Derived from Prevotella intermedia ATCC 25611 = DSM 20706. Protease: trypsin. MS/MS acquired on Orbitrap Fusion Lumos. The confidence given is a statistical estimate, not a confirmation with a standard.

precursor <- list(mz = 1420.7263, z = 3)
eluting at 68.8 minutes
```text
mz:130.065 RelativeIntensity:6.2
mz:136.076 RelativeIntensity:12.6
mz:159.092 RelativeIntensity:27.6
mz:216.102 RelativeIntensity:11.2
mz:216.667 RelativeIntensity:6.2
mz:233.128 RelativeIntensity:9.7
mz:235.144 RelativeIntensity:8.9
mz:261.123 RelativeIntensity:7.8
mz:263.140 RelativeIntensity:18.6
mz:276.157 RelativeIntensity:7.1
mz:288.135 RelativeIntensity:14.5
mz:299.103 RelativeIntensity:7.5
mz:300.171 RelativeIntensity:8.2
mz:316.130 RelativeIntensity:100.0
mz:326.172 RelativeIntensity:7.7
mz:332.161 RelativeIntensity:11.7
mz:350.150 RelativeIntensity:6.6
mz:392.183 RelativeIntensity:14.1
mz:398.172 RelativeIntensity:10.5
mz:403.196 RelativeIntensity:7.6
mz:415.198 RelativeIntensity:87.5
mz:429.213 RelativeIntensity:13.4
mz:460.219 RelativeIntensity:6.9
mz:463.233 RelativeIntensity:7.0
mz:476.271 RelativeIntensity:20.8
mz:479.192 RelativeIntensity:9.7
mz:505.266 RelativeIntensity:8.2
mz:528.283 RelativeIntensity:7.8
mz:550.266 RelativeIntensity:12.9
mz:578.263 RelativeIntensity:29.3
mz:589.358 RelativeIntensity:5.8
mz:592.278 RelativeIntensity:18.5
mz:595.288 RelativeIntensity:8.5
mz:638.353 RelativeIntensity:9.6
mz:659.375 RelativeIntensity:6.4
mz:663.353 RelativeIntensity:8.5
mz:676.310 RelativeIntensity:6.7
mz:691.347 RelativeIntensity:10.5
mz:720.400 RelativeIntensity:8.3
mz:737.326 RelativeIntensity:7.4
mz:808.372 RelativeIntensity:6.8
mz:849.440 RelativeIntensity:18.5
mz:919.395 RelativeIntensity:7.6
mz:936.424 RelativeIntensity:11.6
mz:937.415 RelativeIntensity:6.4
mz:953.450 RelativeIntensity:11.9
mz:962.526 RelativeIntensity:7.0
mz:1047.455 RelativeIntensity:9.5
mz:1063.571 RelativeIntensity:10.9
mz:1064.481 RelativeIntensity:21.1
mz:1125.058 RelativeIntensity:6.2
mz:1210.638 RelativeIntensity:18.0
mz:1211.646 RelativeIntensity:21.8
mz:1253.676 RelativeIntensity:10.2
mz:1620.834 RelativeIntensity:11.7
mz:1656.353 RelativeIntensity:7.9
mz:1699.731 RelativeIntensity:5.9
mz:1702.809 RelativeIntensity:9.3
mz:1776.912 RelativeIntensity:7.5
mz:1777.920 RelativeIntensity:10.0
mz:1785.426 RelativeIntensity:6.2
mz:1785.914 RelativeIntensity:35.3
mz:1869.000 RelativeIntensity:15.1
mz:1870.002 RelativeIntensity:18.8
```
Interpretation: WEVYIPYAAGYNAQQPSPDIKPFSTLIFTIEMLSIEK [fairly confident, 90%]
Modified residues: none | Chemical formula: C201H299N43O57S | Calculated monoisotopic mass: 4259.1541 Da | Error: +0.7 ppm | Cleavages seen: 14 of 36 | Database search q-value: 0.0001 | Observed mass: 4259.157 Da
Fragment ions: 136.076 Y immonium | 159.092 W immonium | 233.128 int. PY-CO | 235.144 int. VY-CO | 261.123 int. PY | 263.140 int. VY | 276.157 y2 | 288.135 a2 | 316.130 b2 | 326.172 int. PDI | 332.161 int. PYA | 392.183 int. EVY | 403.196 int. PYAA | 415.198 b3 | 460.219 int. PYAAG | 476.271 y4 | 505.266 int. EVYI | 550.266 a4 | 578.263 b4 | 589.358 y5 | 638.353 int. PSPDIK | 659.375 int. PFSTLI | 663.353 a5 | 691.347 b5 | 720.400 y6 | 849.440 y7 | 962.526 y8 | 1063.571 y9 | 1210.638 y10 | 1211.646 y10+i | 1253.676 y22²⁺ | 1776.912 y32-NH3²⁺ | 1785.426 y32²⁺ | 1869.000 y16 | 1870.002 y16+i